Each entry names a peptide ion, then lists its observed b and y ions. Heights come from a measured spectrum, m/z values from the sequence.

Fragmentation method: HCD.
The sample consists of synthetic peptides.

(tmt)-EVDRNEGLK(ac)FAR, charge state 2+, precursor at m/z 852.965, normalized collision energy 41
175.119 100 y1
246.156 14 y2
359.213 64 b1
393.224 13 y3
458.281 20 b2
486.751 7 b6^2+
515.262 7 b7^2+
563.330 10 y4
566.815 20 y9^2+
571.804 6 b8^2+
573.308 51 b3
656.857 17 b9^2+
673.862 5 y11^2+
676.414 4 y5
729.409 7 b4
733.436 30 y6
765.909 4 b11^2+
843.452 5 b5
862.478 7 y7
972.495 3 b6
976.521 17 y8
1029.516 5 b7
1142.600 11 b8
1530.811 5 b11

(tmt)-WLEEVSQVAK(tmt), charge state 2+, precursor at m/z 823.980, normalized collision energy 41
376.276 59 y1
416.250 100 b1
447.313 58 y2
529.334 42 b2
546.381 27 y3
658.376 59 b3
674.440 10 y4
761.472 28 y5
787.419 80 b4
860.540 12 y6
886.487 26 b5
973.519 18 b6
989.583 7 y7
1101.578 14 b7
1118.625 6 y8
1200.646 6 b8
1231.710 5 y9
1271.683 2 b9

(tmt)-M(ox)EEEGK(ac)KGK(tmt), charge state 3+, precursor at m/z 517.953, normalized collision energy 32
281.200 22 y3^2+
366.252 11 y4^2+
376.276 24 y1
377.206 2 b1
394.763 36 y5^2+
433.297 100 y2
459.285 21 y6^2+
506.248 5 b2
523.806 5 y7^2+
561.392 37 y3
588.327 4 y8^2+
635.291 9 b3
764.333 10 b4
821.355 5 b5
991.460 13 b6

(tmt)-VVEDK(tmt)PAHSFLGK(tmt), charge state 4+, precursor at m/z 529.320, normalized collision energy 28
273.694 2 y3^2+
329.239 3 b1
376.276 8 y1
428.307 2 b2
433.297 82 y2
445.599 35 b8^3+
459.274 12 y6^2+
474.610 57 b9^3+
481.634 6 y9^3+
515.321 43 b5^2+
523.633 17 b10^3+
543.319 2 y8^2+
546.381 61 y3
557.350 3 b3
561.327 11 b11^3+
563.847 5 b6^2+
580.335 2 b12^3+
599.366 100 b7^2+
667.895 26 b8^2+
672.377 19 b4
693.450 30 y4
711.411 6 b9^2+
779.461 1 y10^2+
780.482 29 y5
784.945 2 b10^2+
917.541 1 y6

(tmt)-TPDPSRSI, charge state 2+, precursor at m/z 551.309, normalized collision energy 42
132.102 2 y1
219.134 4 y2
331.218 29 b1
375.235 2 y3
442.245 3 b6^2+
462.267 1 y4
485.761 1 b7^2+
543.298 80 b3
559.320 100 y5
727.382 2 b5
771.400 5 y7

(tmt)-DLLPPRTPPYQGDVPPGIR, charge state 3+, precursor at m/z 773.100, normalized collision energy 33
175.119 22 y1
270.169 2 y5^2+
345.197 20 b1
458.281 20 b2
461.290 17 b6^2+
511.813 12 b7^2+
539.330 15 y5
571.365 45 b3
599.814 2 y11^2+
638.398 65 y6
648.341 25 y12^2+
668.418 2 b4
690.398 4 b10^2+
753.425 2 y7
754.427 10 b11^2+
810.447 6 y8
840.451 100 b13^2+
873.968 38 y16^2+
889.986 24 b14^2+
930.510 11 y17^2+
938.505 6 y9
987.052 12 y18^2+
1072.091 3 b18^2+
1198.621 3 y11
1295.674 8 y12
1396.722 3 y13

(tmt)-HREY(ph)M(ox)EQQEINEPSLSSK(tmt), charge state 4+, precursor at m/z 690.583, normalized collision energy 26
275.674 3 y3^2+
332.216 4 y4^2+
376.276 21 y1
424.258 68 y6^2+
463.308 46 y2
476.537 4 b8^3+
519.552 9 b9^3+
550.340 88 y3
595.261 3 b11^3+
638.275 41 b12^3+
650.273 9 b7^2+
663.424 14 y4
714.302 14 b8^2+
750.456 11 y5
778.824 44 b9^2+
835.366 45 b10^2+
847.509 29 y6
892.387 35 b11^2+
956.909 100 b12^2+
1048.951 5 b14^2+

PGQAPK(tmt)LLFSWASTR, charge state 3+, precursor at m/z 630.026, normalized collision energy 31
155.081 6 b2
175.119 8 y1
283.140 33 b3
354.177 21 b4
363.199 3 y3
404.748 6 b6^2+
427.711 1 y7^2+
434.236 5 y4
461.290 11 b7^2+
517.832 11 b8^2+
591.366 5 b9^2+
620.315 6 y5
707.347 19 y6
719.424 4 y10^2+
767.951 100 y11^2+
803.469 33 y12^2+
854.416 34 y7
896.009 31 y14^2+
967.500 13 y8
1034.656 1 b8
1080.584 5 y9

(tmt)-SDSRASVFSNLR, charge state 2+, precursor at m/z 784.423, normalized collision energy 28
175.119 41 y1
288.203 6 y2
317.202 7 b1
402.246 3 y3
432.229 23 b2
466.754 3 b7^2+
489.278 4 y4
519.261 3 b3
525.296 2 y9^2+
540.288 3 b8^2+
568.812 100 y10^2+
583.804 3 b9^2+
626.326 5 y11^2+
636.346 5 y5
640.825 16 b10^2+
675.362 5 b4
697.367 15 b11^2+
735.415 4 y6
746.399 3 b5
822.447 9 y7
893.484 18 y8
1079.568 1 b8
1136.617 9 y10
1166.600 2 b9
1280.643 8 b10

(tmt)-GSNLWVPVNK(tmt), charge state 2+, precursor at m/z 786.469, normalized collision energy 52
287.192 17 b1
374.224 29 b2
376.276 13 y1
488.267 100 b3
490.319 12 y2
589.387 3 y3
601.351 32 b4
686.440 6 y4
787.430 5 b5

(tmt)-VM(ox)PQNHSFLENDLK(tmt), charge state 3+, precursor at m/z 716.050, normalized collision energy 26
376.276 45 y1
476.274 9 b2
476.747 55 b6^2+
489.360 64 y2
520.263 100 b7^2+
593.797 64 b8^2+
604.387 27 y3
650.339 64 b9^2+
666.361 18 y9^2+
701.385 18 b4
714.861 73 b10^2+
718.430 73 y4
771.882 18 b11^2+
815.428 27 b5
829.396 45 b12^2+
835.939 9 y12^2+
847.472 91 y5
885.938 9 b13^2+
952.487 9 b6
960.556 64 y6
1107.625 55 y7
1194.657 36 y8

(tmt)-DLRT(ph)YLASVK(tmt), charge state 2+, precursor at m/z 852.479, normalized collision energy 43
345.197 74 b1
376.276 100 y1
458.281 28 b2
475.344 23 y2
562.376 35 y3
614.382 13 b3
633.413 35 y4
680.384 33 y9^2+
746.497 19 y5
909.561 21 y6

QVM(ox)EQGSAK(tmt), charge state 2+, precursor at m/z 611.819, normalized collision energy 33
228.134 12 b2
376.276 26 y1
447.313 22 y2
498.255 10 y7^2+
504.212 8 b4
534.345 23 y3
591.366 100 y4
719.425 30 y5
848.468 19 y6
995.503 9 y7

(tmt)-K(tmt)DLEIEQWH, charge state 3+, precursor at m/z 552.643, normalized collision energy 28
156.077 100 y1
294.218 2 b1^2+
342.156 14 y2
351.731 26 b2^2+
408.273 3 b3^2+
470.215 2 y3
472.794 16 b4^2+
529.337 14 b5^2+
593.858 36 b6^2+
657.887 81 b7^2+
750.927 20 b8^2+
944.582 1 b4
954.468 2 y7
1186.708 2 b6
1314.767 2 b7